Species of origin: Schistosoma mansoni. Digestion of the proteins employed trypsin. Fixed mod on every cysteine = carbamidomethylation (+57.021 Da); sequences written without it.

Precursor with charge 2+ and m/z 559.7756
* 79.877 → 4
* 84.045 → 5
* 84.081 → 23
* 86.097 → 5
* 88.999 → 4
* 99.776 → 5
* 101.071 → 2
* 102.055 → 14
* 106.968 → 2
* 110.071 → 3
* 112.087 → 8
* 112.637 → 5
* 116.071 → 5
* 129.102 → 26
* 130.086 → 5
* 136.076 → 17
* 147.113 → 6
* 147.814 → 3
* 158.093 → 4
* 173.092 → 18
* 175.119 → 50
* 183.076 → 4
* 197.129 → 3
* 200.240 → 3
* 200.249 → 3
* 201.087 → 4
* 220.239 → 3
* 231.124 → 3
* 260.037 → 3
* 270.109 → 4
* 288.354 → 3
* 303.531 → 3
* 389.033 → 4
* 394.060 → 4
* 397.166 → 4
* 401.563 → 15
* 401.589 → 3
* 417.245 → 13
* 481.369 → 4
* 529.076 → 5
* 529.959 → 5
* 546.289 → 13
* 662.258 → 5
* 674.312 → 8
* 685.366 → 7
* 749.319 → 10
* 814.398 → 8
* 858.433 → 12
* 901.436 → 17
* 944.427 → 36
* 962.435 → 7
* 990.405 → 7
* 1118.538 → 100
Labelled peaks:
1118.538  prec
175.119  y(1)
944.427  b(8)
173.092  a(2)
901.436  y(7)-NH3
102.055  a(1)
417.245  y(3)
546.289  y(4)
814.398  y(6)-NH3
112.087  imm R-NH3
685.366  y(5)-NH3
84.045  imm E-H2O
86.097  imm L/I
270.109  b(3)-H2O
183.076  b(2)-H2O
158.093  y(1)-NH3
201.087  b(2)
Suggested sequence: EASERELER [0.95]
Modifications: none
Formula: C44H75N15O19
Intensity explained: 58%
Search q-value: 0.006
Order not fixed by the main ion series: E1-A2, S3-R5, L7-E8